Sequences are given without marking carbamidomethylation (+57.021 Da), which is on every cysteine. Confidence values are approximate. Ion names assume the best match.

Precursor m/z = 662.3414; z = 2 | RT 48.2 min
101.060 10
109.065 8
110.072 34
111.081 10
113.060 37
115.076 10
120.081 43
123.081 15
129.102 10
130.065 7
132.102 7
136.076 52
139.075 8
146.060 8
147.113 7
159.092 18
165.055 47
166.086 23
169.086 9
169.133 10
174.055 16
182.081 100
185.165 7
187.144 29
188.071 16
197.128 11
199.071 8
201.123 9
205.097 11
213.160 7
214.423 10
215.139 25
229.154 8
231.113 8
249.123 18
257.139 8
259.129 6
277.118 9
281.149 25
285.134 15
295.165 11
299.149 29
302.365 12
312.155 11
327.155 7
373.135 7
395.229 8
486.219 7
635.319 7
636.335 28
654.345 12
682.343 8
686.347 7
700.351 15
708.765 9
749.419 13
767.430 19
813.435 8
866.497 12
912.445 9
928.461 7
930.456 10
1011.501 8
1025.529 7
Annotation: 136.076 [imm(Y)], 182.081 [y1], 187.144 [a2], 197.128 [b2-H2O], 215.139 [b2], 295.165 [y2], 373.135 [int(QDE)], 486.219 [int(IQDE)], 682.343 [b6-H2O], 700.351 [b6], 813.435 [b7], 928.461 [b8], 1011.501 [b9-H2O]
Leading candidate: TLIQDEIDTLY
Assignment confidence: 0.99
Elemental formula: C59H94N12O22; Theoretical neutral mass: 1322.6606 Da; Error: +5.8 ppm; Share of listed intensity explained: 29%; Backbone bonds with an ion: 6 of 10; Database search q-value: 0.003; Precursor neutral mass: 1322.668 Da; Peptide ends: one end was not made by the enzyme

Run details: This one is from Legionella pneumophila. Sucrose gradient membrane fractionation into 12 fractions, optional 8 M urea extraction, SDS-PAGE, in-gel trypsin/chymotrypsin digestion; Easy-nLC 1200 reversed phase 57 or 87 min gradient, Q Exactive HF data-dependent HCD. The protease here was trypsin. Fragmented using HCD.